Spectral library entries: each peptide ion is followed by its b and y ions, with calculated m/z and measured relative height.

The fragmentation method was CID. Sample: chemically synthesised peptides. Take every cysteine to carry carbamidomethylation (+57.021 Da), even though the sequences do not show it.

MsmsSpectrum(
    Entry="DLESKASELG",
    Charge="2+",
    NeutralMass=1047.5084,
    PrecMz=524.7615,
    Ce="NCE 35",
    msms={189.123: (9, "y2"), 229.118: (24, "b2"), 318.166: (3, "y3"), 346.185: (2, "y7++"), 358.161: (13, "b3"), 405.198: (5, "y4"), 410.706: (8, "y8++"), 430.703: (4, "b8++"), 445.193: (13, "b4"), 467.248: (6, "y9++"), 476.235: (10, "y5"), 487.245: (100, "b9++"), 573.288: (9, "b5"), 604.330: (7, "y6"), 644.325: (6, "b6"), 691.362: (37, "y7"), 731.357: (10, "b7"), 820.405: (62, "y8"), 860.400: (42, "b8")}
)

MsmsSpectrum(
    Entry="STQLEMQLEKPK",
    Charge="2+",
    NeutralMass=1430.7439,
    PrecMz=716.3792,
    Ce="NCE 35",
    msms={244.166: (38, "y2"), 317.146: (11, "b3"), 372.261: (46, "y3"), 430.230: (13, "b4"), 437.247: (2, "y7++"), 501.303: (24, "y4"), 558.310: (9, "y9++"), 559.272: (20, "b5"), 614.387: (65, "y5"), 622.339: (51, "y10++"), 643.326: (4, "b11++"), 672.863: (23, "y11++"), 690.313: (31, "b6"), 742.446: (30, "y6"), 818.371: (13, "b7"), 873.486: (98, "y7"), 931.455: (25, "b8"), 1002.529: (100, "y8"), 1060.498: (50, "b9"), 1115.613: (63, "y9"), 1188.593: (11, "b10"), 1243.672: (11, "y10"), 1285.646: (3, "b11")}
)

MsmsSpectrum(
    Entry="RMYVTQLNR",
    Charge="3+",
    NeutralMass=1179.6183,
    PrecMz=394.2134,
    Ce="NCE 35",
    msms={175.119: (13, "y1"), 201.627: (13, "y3++"), 226.110: (3, "b3++"), 265.656: (23, "y4++"), 275.644: (7, "b4++"), 288.149: (8, "b2"), 289.162: (38, "y2"), 316.180: (53, "y5++"), 326.168: (96, "b5++"), 365.714: (3, "y6++"), 402.246: (100, "y3"), 447.246: (42, "y7++"), 451.212: (20, "b3"), 503.761: (3, "b8++"), 512.766: (2, "y8++"), 530.305: (69, "y4"), 550.281: (88, "b4"), 631.352: (15, "y5"), 651.328: (18, "b5"), 779.387: (11, "b6")}
)

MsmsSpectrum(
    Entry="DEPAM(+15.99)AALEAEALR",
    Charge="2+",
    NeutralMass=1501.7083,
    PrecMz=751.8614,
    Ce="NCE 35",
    msms={359.240: (2, "y3"), 488.283: (4, "y4"), 559.320: (4, "y5"), 560.202: (5, "b5"), 629.827: (100, "y12++"), 631.239: (4, "b6"), 688.362: (7, "y6"), 694.348: (3, "y13++"), 702.276: (3, "b7"), 801.446: (5, "y7"), 815.360: (4, "b8"), 872.484: (5, "y8"), 943.521: (7, "y9"), 944.403: (5, "b9"), 1015.440: (4, "b10"), 1090.556: (2, "y10"), 1144.483: (2, "b11"), 1258.646: (2, "y12"), 1328.604: (2, "b13")}
)

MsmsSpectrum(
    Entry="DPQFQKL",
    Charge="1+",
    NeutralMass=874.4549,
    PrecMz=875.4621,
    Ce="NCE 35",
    msms={341.146: (1, "b3"), 488.214: (4, "b4"), 535.324: (5, "y4"), 616.273: (10, "b5"), 663.382: (3, "y5"), 744.367: (5, "b6"), 760.435: (100, "y6")}
)